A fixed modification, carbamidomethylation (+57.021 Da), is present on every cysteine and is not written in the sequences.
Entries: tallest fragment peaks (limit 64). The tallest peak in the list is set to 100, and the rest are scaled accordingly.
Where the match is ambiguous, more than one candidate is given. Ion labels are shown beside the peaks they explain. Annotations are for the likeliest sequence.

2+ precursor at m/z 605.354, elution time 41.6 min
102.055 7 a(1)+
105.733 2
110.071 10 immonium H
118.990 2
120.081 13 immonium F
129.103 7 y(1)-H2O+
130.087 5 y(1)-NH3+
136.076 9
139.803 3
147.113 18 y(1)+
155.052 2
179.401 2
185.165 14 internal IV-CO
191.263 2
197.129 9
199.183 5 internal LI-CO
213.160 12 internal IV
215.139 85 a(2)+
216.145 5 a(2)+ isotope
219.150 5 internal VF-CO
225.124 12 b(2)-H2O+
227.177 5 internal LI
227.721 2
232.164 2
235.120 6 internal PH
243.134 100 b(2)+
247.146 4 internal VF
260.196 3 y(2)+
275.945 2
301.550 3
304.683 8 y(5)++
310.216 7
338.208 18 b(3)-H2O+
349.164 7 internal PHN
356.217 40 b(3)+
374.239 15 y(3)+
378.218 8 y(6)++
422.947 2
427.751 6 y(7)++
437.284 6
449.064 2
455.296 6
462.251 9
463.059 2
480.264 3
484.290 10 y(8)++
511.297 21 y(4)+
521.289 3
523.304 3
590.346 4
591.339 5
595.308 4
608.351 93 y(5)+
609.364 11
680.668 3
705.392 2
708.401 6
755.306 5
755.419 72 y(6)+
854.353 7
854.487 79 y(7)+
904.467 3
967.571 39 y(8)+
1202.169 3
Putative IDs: {"ELIVFPHNLK": "99%"}
PTMs: none
Protein match: Nesprin-3 (SYNE3, Q6ZMZ3)
Residues: 401-410
Taxon: Homo sapiens

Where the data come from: Material from Homo sapiens was analysed. Proteins were proteolysed with trypsin. The technique used to fragment the peptides was HCD.